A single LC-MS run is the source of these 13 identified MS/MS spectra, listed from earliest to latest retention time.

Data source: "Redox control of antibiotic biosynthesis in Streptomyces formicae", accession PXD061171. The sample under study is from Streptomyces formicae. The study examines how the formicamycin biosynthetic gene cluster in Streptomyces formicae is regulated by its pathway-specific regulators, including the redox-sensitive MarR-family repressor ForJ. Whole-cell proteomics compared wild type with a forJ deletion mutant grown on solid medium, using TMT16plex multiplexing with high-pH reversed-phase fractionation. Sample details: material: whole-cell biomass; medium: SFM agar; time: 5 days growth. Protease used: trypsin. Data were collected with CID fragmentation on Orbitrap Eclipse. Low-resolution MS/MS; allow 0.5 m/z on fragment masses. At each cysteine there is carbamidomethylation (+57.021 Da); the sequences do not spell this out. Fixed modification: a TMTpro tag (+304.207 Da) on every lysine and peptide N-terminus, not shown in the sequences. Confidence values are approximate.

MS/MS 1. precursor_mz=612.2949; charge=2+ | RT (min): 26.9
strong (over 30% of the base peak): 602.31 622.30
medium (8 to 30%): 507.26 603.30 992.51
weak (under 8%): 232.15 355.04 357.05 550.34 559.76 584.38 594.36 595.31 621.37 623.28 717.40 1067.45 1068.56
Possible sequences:
* SDDPGTDGR 0.90
Interpreted peaks: {"232.15": "y2", "507.26": "b2", "584.38": "y6-H2O", "594.36": "a3", "602.31": "y6", "622.30": "b3", "623.28": "b3 isotope", "717.40": "y7", "992.51": "b7"}

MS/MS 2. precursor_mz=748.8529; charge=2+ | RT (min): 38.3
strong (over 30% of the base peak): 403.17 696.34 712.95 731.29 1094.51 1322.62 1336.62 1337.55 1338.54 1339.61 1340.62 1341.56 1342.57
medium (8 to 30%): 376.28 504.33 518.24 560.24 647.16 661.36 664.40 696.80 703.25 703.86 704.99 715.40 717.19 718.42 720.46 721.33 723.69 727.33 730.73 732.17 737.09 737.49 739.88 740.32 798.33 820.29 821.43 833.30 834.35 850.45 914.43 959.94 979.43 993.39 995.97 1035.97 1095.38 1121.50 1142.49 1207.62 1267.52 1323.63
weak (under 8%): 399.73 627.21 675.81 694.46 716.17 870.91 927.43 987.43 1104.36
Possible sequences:
* AQCGEEDIDR 0.99
Interpreted peaks: {"376.28": "b1", "403.17": "y3", "504.33": "b2", "518.24": "y4", "664.40": "b3", "739.88": "p-H2O^2", "833.30": "y7", "834.35": "y7 isotope", "850.45": "b5", "979.43": "b6", "993.39": "y8", "1094.51": "b7", "1095.38": "b7 isotope", "1104.36": "y9-NH3", "1121.50": "y9", "1207.62": "b8", "1322.62": "b9", "1323.63": "b9 isotope"}

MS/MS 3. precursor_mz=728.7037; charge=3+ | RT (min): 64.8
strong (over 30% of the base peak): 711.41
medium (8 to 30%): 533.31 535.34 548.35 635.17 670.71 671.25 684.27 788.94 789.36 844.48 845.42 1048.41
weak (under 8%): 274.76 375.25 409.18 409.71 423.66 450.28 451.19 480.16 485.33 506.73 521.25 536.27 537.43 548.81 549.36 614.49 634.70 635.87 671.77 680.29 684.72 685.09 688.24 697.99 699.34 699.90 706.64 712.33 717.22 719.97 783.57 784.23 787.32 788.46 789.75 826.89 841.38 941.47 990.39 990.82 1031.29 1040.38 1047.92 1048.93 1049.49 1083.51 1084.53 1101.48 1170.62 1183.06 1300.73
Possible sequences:
* AGDPAQPAAWQDPAELSR 0.90
Interpreted peaks: {"375.25": "y3", "533.31": "b9-H2O^2", "548.35": "b3", "635.17": "b10^2", "671.25": "y12^2", "787.32": "y7", "844.48": "b6", "941.47": "b7", "1101.48": "y9"}

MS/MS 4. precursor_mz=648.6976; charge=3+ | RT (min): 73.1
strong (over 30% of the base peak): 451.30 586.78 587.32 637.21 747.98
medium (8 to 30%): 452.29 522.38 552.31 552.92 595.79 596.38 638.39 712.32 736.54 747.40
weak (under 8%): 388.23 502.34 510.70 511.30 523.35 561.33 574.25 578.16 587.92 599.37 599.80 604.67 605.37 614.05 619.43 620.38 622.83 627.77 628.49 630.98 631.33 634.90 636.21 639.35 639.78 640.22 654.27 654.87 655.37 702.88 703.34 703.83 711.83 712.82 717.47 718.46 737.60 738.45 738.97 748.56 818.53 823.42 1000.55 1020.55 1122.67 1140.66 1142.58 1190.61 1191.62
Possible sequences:
* LDALTDSTSVDAK 0.99
Interpreted peaks: {"451.30": "y1", "452.29": "y1 isotope", "522.38": "y2", "523.35": "y2 isotope", "552.31": "b8-H2O^2", "595.79": "b9-H2O^2", "619.43": "y3-H2O", "637.21": "y3", "638.39": "y3 isotope", "712.32": "b11^2", "717.47": "b4", "736.54": "y4", "737.60": "y4 isotope", "747.40": "b12^2", "818.53": "b5", "823.42": "y5", "1020.55": "b7"}

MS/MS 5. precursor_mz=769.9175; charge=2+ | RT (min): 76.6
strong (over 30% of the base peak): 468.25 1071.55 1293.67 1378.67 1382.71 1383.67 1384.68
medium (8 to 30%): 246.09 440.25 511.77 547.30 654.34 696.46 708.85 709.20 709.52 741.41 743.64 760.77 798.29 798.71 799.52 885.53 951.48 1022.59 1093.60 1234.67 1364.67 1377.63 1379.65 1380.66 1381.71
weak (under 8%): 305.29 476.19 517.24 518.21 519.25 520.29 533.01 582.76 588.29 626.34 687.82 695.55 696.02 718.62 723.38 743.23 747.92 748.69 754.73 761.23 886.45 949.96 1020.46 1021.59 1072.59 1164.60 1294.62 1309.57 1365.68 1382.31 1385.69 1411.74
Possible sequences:
* YWSPIAAAEAR 0.99
Interpreted peaks: {"246.09": "y2", "440.25": "a1", "468.25": "b1", "517.24": "y5", "588.29": "y6", "626.34": "a2", "654.34": "b2", "723.38": "b3-H2O", "741.41": "b3", "760.77": "p-H2O^2", "885.53": "y9", "886.45": "y9 isotope", "951.48": "b5", "1022.59": "b6", "1071.55": "y10", "1072.59": "y10 isotope", "1093.60": "b7", "1164.60": "b8", "1293.67": "b9", "1294.62": "b9 isotope", "1364.67": "b10", "1365.68": "b10 isotope"}

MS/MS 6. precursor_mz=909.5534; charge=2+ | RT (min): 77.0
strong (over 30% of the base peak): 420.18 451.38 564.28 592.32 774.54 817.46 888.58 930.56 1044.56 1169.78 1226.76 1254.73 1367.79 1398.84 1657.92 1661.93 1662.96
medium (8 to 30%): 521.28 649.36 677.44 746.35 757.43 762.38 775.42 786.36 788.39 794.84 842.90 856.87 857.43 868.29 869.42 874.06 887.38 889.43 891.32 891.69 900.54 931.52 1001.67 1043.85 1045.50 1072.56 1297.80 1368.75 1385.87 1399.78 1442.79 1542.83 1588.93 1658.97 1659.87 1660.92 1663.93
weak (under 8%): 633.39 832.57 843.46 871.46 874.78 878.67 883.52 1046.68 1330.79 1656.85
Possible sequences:
* DTAGPAINPLLK 0.99
Interpreted peaks: {"420.18": "b1", "451.38": "y1", "521.28": "b2", "564.28": "a3 or y2", "592.32": "b3", "649.36": "b4", "677.44": "y3", "746.35": "b5", "757.43": "y4-NH3", "774.54": "y4", "775.42": "y4 isotope", "817.46": "b6", "871.46": "y5-NH3", "888.58": "y5", "889.43": "y5 isotope", "900.54": "p-H2O^2", "930.56": "b7", "931.52": "b7 isotope", "1001.67": "y6", "1044.56": "b8", "1045.50": "b8 isotope", "1072.56": "y7", "1169.78": "y8", "1226.76": "y9", "1254.73": "b10", "1297.80": "y10", "1367.79": "b11", "1368.75": "b11 isotope", "1398.84": "y11", "1399.78": "y11 isotope"}

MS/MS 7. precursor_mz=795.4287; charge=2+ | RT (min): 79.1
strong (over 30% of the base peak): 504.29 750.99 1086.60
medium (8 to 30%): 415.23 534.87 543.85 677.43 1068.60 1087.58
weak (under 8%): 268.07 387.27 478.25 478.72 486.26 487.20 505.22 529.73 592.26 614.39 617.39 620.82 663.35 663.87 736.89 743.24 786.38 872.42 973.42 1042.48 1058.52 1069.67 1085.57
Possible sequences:
* TAHEETIPGLFA 0.99
Interpreted peaks: {"478.25": "b6-H2O^2", "486.26": "y5-H2O", "504.29": "y5", "505.22": "y5 isotope", "534.87": "b7-H2O^2", "543.85": "b7^2", "614.39": "b3", "617.39": "y6", "620.82": "b9^2", "677.43": "b10^2", "750.99": "b11^2", "872.42": "b5", "973.42": "b6", "1068.60": "b7-H2O", "1069.67": "b7-H2O isotope", "1086.60": "b7", "1087.58": "b7 isotope"}

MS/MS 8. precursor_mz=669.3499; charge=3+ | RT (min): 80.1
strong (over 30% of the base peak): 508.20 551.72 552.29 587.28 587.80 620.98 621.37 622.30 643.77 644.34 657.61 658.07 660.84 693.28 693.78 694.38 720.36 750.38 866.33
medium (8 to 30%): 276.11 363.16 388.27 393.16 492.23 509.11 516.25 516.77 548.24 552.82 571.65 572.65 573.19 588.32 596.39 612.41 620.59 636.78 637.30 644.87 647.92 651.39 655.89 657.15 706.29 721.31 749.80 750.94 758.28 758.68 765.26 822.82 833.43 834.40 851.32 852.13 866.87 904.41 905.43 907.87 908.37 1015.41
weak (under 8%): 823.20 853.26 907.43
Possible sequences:
* SGEQPDLAAIVEESTR 0.90
Interpreted peaks: {"276.11": "y2", "363.16": "y3", "492.23": "y4", "551.72": "b8^2", "587.80": "b9^2", "621.37": "y5", "644.34": "b10^2", "693.78": "b11^2", "706.29": "b4", "720.36": "y6", "721.31": "y6 isotope", "833.43": "y7", "866.33": "b14^2", "904.41": "y8", "907.43": "b15-H2O^2"}

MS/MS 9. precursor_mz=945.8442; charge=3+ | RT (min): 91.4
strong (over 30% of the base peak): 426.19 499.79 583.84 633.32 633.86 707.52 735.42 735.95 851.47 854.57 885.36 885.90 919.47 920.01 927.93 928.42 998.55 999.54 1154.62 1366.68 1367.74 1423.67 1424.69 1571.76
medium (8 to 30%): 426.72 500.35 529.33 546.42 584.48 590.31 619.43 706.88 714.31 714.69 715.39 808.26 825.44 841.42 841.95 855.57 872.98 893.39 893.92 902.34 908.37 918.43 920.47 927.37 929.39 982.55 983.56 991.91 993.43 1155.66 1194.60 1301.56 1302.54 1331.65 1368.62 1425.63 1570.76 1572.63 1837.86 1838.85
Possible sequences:
* IQPAHFPAVFGPDGDQPLDAALVR 0.99
Interpreted peaks: {"426.19": "b5^2", "499.79": "b6^2", "529.33": "y5", "546.42": "b2", "583.84": "b8^2", "633.32": "b9^2", "706.88": "b10^2", "714.31": "b4", "735.42": "b11^2", "841.42": "b13^2", "851.47": "b5", "854.57": "y8", "855.57": "y8 isotope", "918.43": "b15-H2O^2", "919.47": "y18^2", "927.93": "b15^2", "982.55": "y9", "991.91": "b16^2", "993.43": "y19^2", "998.55": "b6", "1154.62": "y11", "1155.66": "y11 isotope", "1331.65": "b23^2", "1366.68": "y13", "1367.74": "y13 isotope", "1423.67": "y14", "1424.69": "y14 isotope", "1570.76": "y15", "1837.86": "y18"}

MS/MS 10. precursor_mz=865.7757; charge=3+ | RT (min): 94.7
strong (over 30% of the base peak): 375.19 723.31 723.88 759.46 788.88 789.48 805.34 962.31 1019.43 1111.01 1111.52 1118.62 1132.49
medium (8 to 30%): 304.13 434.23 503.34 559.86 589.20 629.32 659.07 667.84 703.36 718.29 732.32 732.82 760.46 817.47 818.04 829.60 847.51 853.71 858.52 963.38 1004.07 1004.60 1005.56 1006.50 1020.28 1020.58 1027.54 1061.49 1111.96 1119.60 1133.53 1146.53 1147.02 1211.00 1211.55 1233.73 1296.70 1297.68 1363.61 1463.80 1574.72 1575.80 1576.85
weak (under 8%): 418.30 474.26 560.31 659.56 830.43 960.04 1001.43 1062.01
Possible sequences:
* INNIVFLDTELGDEEDVAER 0.99
Interpreted peaks: {"304.13": "y2", "375.19": "y3", "418.30": "b1", "474.26": "y4", "503.34": "b6^2", "559.86": "b7^2", "589.20": "y5", "629.32": "b3-NH3", "667.84": "b9^2", "718.29": "y6", "723.31": "b10-H2O^2", "732.32": "b10^2", "759.46": "b4", "760.46": "b4 isotope", "788.88": "b11^2", "817.47": "b12^2", "847.51": "y7", "858.52": "b5", "962.31": "y8", "963.38": "y8 isotope", "1001.43": "y9-H2O", "1004.07": "b15^2", "1005.56": "b6", "1006.50": "b6 isotope", "1019.43": "y9", "1020.28": "y9 isotope", "1061.49": "b16^2", "1111.01": "b17^2", "1118.62": "b7", "1119.60": "b7 isotope", "1132.49": "y10", "1133.53": "y10 isotope", "1146.53": "b18^2", "1211.00": "b19^2", "1233.73": "b8", "1463.80": "b10", "1576.85": "b11"}

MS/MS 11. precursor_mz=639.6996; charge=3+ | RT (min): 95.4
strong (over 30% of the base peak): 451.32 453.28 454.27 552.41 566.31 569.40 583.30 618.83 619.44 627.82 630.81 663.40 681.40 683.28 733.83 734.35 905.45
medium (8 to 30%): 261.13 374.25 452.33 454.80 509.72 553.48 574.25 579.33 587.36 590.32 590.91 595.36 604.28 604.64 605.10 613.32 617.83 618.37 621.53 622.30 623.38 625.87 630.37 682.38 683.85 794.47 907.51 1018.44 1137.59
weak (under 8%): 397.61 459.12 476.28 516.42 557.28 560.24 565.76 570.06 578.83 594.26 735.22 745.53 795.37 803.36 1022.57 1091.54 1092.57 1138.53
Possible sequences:
* AFASLIDDVETK 0.99
Interpreted peaks: {"451.32": "y1", "452.33": "y1 isotope", "454.27": "b6^2", "552.41": "y2", "553.48": "y2 isotope", "560.24": "b8-H2O^2", "566.31": "a3", "569.40": "b8^2", "594.26": "b3", "618.83": "y8^2 or b9^2", "663.40": "b4-H2O or y3-H2O", "681.40": "y3 or b4", "683.28": "b10^2", "733.83": "b11^2", "794.47": "b5", "795.37": "b5 isotope", "907.51": "b6", "1022.57": "b7", "1137.59": "b8", "1138.53": "b8 isotope"}

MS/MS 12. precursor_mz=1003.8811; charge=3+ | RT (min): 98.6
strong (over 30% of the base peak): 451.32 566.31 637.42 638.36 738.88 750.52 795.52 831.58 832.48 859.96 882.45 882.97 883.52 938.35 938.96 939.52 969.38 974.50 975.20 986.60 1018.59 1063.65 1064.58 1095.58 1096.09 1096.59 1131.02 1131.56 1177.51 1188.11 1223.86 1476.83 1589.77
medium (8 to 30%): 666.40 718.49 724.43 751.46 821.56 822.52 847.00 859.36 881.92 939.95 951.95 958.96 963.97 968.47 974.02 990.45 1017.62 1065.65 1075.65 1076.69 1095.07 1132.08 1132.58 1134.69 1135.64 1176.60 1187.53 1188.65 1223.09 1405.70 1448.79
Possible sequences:
* VVSDEGALTTAVDEAIAGNAAIADK 0.90
Interpreted peaks: {"451.32": "y1", "566.31": "y2", "637.42": "y3", "638.36": "y3 isotope", "724.43": "y12^2 or b12^2", "750.52": "y4", "821.56": "y5", "822.52": "y5 isotope", "831.58": "y14^2", "882.45": "b15^2", "938.96": "b16^2", "968.47": "y17^2", "974.50": "b17^2", "1063.65": "y8", "1075.65": "b8", "1095.07": "b20^2", "1131.02": "b21^2", "1134.69": "y9", "1176.60": "b9", "1187.53": "b22^2", "1223.09": "b23^2"}

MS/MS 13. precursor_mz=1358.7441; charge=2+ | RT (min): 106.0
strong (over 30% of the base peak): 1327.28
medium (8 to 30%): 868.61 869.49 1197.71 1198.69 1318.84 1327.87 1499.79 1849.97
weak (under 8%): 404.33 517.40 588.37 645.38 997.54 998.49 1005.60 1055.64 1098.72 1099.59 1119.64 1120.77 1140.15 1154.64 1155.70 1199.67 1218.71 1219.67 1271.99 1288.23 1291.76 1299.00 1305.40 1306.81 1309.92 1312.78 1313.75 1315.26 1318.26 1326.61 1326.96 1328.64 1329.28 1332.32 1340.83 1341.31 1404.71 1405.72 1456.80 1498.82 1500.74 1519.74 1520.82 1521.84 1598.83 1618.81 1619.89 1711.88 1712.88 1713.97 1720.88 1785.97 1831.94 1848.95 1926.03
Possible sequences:
* VLAGM(ox)NVNVWDVTEPIQELIR 0.90
Interpreted peaks: {"404.33": "b1", "517.40": "b2", "588.37": "b3", "645.38": "b4", "868.61": "y7", "869.49": "y7 isotope", "997.54": "y8", "1005.60": "b7", "1098.72": "y9", "1099.59": "y9 isotope", "1119.64": "b8", "1197.71": "y10", "1218.71": "b9", "1219.67": "b9 isotope", "1312.78": "y11", "1313.75": "y11 isotope", "1404.71": "b10", "1405.72": "b10 isotope", "1498.82": "y12", "1519.74": "b11", "1618.81": "b12", "1619.89": "b12 isotope", "1711.88": "y14", "1831.94": "b14-NH3", "1848.95": "b14"}